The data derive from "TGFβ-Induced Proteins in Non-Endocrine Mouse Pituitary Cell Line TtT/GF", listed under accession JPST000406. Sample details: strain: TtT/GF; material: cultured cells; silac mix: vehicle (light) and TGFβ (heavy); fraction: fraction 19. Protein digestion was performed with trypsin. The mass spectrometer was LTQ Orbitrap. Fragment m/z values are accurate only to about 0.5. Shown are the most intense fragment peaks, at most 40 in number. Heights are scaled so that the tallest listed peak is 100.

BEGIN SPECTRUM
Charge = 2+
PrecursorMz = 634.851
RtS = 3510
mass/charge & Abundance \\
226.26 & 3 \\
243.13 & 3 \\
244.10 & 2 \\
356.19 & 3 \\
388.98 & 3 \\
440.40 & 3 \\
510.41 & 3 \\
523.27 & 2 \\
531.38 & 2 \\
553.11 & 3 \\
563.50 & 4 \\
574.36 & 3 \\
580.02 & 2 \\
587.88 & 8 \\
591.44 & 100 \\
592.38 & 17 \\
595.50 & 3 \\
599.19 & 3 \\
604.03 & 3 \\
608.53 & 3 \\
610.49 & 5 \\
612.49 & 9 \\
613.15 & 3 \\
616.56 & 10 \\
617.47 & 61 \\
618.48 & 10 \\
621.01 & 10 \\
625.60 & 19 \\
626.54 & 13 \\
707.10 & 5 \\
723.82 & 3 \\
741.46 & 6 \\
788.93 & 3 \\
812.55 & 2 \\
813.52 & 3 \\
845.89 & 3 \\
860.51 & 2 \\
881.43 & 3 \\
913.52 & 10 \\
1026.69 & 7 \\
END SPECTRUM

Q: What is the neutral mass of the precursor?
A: Taking the proton mass 1.00728 off the m/z and then multiplying by 2 gives 1267.687 Da.

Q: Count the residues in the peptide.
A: It contains 12 residues.

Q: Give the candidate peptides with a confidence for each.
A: NQLTAMSSVLAK(+6.02) (high)

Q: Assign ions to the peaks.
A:
610.49,y6
741.46,y7
812.55,y8
913.52,y9
1026.69,y10
243.13,b2
356.19,b3
510.41,b5-18
625.60,precursor-18^2

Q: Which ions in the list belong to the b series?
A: b2 and b3.

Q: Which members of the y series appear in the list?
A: y6, y7, y8, y9 and y10.

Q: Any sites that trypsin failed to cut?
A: Missed cleavages: none.